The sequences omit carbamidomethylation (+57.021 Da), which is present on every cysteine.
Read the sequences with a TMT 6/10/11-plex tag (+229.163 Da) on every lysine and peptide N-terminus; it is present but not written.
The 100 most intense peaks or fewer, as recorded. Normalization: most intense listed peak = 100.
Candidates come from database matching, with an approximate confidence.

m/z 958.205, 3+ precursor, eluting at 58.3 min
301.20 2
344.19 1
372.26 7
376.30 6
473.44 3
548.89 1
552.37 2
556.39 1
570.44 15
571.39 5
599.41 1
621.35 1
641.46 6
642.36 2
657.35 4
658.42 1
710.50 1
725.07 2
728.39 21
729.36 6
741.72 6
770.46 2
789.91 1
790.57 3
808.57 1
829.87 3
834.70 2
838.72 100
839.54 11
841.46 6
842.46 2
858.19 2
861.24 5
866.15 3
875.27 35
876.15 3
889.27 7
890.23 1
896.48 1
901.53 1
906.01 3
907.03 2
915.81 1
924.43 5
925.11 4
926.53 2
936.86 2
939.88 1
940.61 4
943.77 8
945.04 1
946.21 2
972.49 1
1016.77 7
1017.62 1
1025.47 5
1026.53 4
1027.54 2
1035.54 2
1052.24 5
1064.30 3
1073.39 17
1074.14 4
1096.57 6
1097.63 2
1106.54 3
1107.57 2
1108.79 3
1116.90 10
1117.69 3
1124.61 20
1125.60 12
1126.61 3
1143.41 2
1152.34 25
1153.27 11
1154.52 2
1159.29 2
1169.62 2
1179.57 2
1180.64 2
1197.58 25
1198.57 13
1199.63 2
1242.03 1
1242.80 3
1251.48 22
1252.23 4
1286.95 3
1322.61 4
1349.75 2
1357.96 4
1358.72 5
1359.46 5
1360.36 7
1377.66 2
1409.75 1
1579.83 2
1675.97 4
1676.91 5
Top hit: AAPSTAPAEATPPKPGEAEAPPK
Confidence: high, 99%
PTMs: only the fixed ones | Elemental formula: C120[13C]12H213N28[15N]3O39 | From protein: BAG family molecular chaperone regulator 3 (BAG3, O95817) | Protein's organism: Homo sapiens | Measured neutral mass: 2871.593 Da | Residues whose order the peaks leave open: P3-T5, P7-E9, P12-K14, P15-E17
Peak annotations:
b1 301.20
b2 372.26
y1 376.30
y2 473.44
y3-H2O 552.37
y3 570.44
y3 isotope 571.39
y4 641.46
y4 isotope 642.36
b5 657.35
b5 isotope 658.42
b6 728.39
b6 isotope 729.36
y12^2 838.72
y6 841.46
y6 isotope 842.46
b14^2 875.27
b16-NH3^2 943.77
b17^2 1016.77
b9 1025.47
b9 isotope 1026.53
b18^2 1052.24
y17^2 1073.39
b10 1096.57
b10 isotope 1097.63
y9-H2O 1106.54
y18^2 1108.79
b19^2 1116.90
y9 1124.61
y9 isotope 1125.60
b20^2 1152.34
b11-H2O 1179.57
b11-H2O isotope 1180.64
b11 1197.58
b11 isotope 1198.57
y21^2 1251.48
y12 1675.97
y12 isotope 1676.91

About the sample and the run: Species of origin: Homo sapiens. Sample details: fraction: 18. The protease here was trypsin. The mass spectrometer used was Orbitrap Fusion Lumos, with CID as the fragmentation method. The fragment scans are low resolution (about ±0.5 m/z).